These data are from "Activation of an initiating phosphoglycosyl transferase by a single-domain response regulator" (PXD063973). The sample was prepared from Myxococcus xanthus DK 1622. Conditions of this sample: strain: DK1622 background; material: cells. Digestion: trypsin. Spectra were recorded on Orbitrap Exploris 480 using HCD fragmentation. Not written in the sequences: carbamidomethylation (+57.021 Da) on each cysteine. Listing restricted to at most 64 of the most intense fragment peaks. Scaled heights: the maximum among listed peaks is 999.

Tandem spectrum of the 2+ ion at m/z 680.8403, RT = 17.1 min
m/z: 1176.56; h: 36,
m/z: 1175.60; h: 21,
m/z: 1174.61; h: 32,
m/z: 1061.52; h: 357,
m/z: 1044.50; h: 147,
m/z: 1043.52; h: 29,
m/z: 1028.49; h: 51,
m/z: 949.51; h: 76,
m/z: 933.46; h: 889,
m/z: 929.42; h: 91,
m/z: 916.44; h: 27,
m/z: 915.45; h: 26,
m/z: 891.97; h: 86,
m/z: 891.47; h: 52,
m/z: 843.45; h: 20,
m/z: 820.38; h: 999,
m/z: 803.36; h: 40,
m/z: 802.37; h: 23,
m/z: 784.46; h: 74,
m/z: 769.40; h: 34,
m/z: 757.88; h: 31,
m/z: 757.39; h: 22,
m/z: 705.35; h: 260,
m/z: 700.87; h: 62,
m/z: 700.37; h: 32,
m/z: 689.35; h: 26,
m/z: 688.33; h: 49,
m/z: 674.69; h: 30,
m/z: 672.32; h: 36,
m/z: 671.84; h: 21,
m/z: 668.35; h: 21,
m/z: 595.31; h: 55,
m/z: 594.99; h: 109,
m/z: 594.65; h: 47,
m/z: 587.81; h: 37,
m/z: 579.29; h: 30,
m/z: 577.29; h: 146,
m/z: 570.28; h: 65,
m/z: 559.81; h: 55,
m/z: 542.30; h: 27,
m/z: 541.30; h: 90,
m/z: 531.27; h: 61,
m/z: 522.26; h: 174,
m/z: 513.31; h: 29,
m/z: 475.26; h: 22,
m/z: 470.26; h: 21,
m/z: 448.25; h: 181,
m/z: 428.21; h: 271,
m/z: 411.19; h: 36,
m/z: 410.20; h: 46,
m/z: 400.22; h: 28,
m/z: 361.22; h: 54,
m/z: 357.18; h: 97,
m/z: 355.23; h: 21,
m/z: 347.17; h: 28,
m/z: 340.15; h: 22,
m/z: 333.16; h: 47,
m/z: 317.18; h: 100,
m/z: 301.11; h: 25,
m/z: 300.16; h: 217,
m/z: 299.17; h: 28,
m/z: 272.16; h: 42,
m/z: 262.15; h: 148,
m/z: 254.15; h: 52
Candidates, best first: {"ADIQIDQESVSR": "99%"}
Mods: none
Elemental formula: C55H93N17O23
Calculated monoisotopic mass: 1359.6630 Da
From protein: diguanylate cyclase (MXAN_4029, Q1D565)
Location: 51-62
Organism: Myxococcus xanthus
Precursor neutral mass: 1359.666 Da
Marked peaks:
- y7, 820.38
- y8, 933.46
- y9, 1061.52
- b4, 428.21
- y6, 705.35
- b3, 300.16
- y4, 448.25
- y9-H2O(2+), 522.26
- y2, 262.15
- y9-NH3, 1044.50
- y5, 577.29
- internal DIQ, 357.18
- b5, 541.30
- y9(2+), 531.27
- y3, 361.22
- y6-NH3, 688.33
- b4-H2O, 410.20
- a3, 272.16
- y7-NH3, 803.36
- y10(2+), 587.81
- b4-NH3, 411.19
- parent-NH3(2+), 672.32
- y10, 1174.61
- y9-H2O, 1043.52
- a4, 400.22
- y8-NH3, 916.44
- y8-H2O, 915.45
- y7-H2O, 802.37
- internal IQI, 355.23
- internal DIQI, 470.26
- parent-H2O(2+), 671.84